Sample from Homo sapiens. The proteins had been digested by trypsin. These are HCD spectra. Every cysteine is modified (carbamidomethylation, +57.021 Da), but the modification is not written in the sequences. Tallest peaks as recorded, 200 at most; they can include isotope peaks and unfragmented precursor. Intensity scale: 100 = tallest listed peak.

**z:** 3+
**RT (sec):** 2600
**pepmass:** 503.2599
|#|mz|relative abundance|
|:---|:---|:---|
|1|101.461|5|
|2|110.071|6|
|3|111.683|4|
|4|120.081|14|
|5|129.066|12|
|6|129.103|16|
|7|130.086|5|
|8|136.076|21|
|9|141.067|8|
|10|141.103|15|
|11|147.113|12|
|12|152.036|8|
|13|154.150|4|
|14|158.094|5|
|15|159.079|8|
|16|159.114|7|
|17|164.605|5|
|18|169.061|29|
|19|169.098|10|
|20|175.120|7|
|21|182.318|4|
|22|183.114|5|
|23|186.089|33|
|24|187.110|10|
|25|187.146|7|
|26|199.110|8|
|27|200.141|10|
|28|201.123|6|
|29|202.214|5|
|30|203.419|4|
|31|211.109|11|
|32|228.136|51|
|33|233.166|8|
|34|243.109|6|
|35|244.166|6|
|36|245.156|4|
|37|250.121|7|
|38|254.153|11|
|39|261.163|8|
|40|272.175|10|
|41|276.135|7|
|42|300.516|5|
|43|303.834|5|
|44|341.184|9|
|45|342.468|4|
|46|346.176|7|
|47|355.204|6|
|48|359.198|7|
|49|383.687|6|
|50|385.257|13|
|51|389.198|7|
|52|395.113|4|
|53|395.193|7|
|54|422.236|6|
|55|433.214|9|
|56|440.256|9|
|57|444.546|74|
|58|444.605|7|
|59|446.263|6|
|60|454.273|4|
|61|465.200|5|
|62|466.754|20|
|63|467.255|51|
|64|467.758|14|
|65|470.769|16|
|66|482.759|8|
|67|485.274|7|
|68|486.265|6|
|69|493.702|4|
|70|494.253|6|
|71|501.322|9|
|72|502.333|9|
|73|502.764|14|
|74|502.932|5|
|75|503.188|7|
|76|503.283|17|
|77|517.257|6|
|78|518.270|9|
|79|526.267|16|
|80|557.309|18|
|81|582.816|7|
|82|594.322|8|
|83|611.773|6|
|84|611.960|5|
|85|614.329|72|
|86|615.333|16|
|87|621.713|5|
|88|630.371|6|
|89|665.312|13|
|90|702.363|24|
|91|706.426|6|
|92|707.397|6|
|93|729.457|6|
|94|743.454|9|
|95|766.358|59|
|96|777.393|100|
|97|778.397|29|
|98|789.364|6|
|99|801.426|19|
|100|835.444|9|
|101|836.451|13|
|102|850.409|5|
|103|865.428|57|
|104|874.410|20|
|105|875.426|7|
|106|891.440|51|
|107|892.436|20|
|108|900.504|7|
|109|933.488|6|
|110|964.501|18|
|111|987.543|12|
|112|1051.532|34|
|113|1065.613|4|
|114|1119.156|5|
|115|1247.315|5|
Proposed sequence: CKSKINYGGDIPR
Probability correct: 0.95
Molecular formula: C64H106N20O20S; Explained intensity: 26%; Cleavages seen: 7 of 12; Organism: Homo sapiens; Measured neutral mass: 1506.758 Da; Order not shown by the fragments: C1-I5, G9-D10
Assignments: y7 (777.393), y6 (614.329), y8 (891.440), y7 isotope (778.397), Imm-Y (136.076), y8-NH3 (874.410), y8 isotope (892.436), y5 (557.309), y6 isotope (615.333), y3 (385.257), y2 (272.175), y1 (175.120), y7++ (389.198), y9-NH3++ (494.253), y1-NH3 (158.094)
Further peaks fit a co-eluting peptide: GQGTLSVVTM[+15.9949]YHAK, 3+, precursor 503.26. Ions: y1 (147.113), b2 (186.089), b3 (243.109), y5 (665.312), y6 (766.358), y7 (865.428), y8 (964.501), y9 (1051.532)